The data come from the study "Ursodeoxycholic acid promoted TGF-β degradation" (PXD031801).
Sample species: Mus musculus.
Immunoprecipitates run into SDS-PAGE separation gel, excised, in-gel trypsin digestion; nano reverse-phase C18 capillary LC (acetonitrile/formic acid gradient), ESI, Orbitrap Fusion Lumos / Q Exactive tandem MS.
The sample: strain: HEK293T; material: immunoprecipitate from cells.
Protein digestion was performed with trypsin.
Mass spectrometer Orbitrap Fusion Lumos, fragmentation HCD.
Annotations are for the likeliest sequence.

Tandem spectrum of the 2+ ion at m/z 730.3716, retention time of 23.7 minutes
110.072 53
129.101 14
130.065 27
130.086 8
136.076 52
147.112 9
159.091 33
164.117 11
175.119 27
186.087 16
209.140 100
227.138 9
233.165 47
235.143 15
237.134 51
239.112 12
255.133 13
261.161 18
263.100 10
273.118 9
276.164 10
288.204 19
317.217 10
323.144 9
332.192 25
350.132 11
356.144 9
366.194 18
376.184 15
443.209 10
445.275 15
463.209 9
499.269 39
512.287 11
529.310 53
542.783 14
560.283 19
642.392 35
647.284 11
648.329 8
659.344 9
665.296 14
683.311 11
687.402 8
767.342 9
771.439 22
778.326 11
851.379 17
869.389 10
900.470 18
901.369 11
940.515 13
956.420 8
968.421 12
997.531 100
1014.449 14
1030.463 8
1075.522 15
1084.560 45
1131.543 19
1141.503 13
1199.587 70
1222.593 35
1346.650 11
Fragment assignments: 175.119: y(1), 529.310: y(4), 642.392: y(5), 771.439: y(6), 900.470: y(7), 997.531: y(8), 499.269: y(8)^2, 1084.560: y(9), 542.783: y(9)^2, 1199.587: y(10), 1346.650: y(11), 261.161: b(2), 376.184: b(3), 512.287: y(4)-NH3, 233.165: a(2), 350.132: internal-FDS, 356.144: internal-PEE
Hits:
1) IFDSPEELPKER [99%]
Formula: C65H102N16O22
Monoisotopic mass: 1458.7355 Da
Error: -4.7 ppm
Bond coverage: 9 of 11
Source protein: Nuclear pore complex protein Nup214 (Nup214, Q80U93)
Position in protein: 27-38
Species: Mus musculus